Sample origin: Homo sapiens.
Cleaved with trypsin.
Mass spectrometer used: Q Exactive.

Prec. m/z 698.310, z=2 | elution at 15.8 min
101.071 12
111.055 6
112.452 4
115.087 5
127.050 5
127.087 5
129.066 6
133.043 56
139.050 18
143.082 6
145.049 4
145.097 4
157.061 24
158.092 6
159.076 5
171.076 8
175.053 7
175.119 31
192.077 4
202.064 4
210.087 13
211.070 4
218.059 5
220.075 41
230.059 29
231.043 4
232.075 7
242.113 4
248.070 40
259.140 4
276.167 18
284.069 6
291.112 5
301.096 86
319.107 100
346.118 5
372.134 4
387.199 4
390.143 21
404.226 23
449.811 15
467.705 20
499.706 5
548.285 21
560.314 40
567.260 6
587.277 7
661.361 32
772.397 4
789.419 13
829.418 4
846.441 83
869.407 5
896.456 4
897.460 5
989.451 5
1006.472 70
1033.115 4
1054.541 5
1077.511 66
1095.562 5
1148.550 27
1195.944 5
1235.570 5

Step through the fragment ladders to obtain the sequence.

Precursor at m/z 698.310 and 2+, hence neutral mass 1394.605 Da.

Here is the y series, read from the C-terminus and starting from water plus a proton (19.018):
y1 175.119: +156.101 = R
y2 276.167: +101.048 = T
y3 404.226: +128.059 = Q
y ion 560.314: +156.088 = perhaps R, or G + V (order unknown)
y ion 661.361: +101.047 = T
y ion 789.419: +128.058 = Q
y ion 846.441: +57.022 = G
y ion 1006.472: +160.031 = C(+57.02)
y ion 1077.511: +71.039 = A
y ion 1148.550: +71.039 = A
y ion 1235.570: +87.020 = S
Between the last y ion and the whole peptide (MH+): 160.04 = C(+57.02)

b ladder as read from the N-terminus, with a proton (1.007) as the base:
b2 248.070: +247.063 = perhaps C(+57.02) + S (order unknown)
b3 319.107: +71.037 = A
b4 390.143: +71.036 = A

Putting the steps together: C(+57.02)SAAC(+57.02)GQT(156.088 Da)QTR. This is not a full sequence.

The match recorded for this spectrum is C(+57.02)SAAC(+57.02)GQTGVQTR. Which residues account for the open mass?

GV accounts for the 156.088 gap (calc. 156.090).
Total: 1394.603 Da calculated, 1394.605 Da from the precursor.

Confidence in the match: 99%
Ion assignments: b3 (319.107); b3-18 (301.096); y8 (846.441); y9 (1006.472); y10 (1077.511); a1 (133.043); a2 (220.075); y5 (560.314); b2 (248.070); y6 (661.361); y1 (175.119); b2-18 (230.059); y11 (1148.550); y3 (404.226); b4 (390.143); y2 (276.167); y7 (789.419); imm(Q) (101.071); internal-AC(+57.02) (232.075); y1-17 (158.092); internal-AA (143.082); y9-17 (989.451); internal-SA (159.076); y12 (1235.570); internal-AA-28 (115.087); a3 (291.112); internal-C(+57.02)G (218.059); internal-C(+57.02)GQ (346.118); b4-18 (372.134); y3-17 (387.199); y7-17 (772.397); y2-17 (259.140); y8-17 (829.418)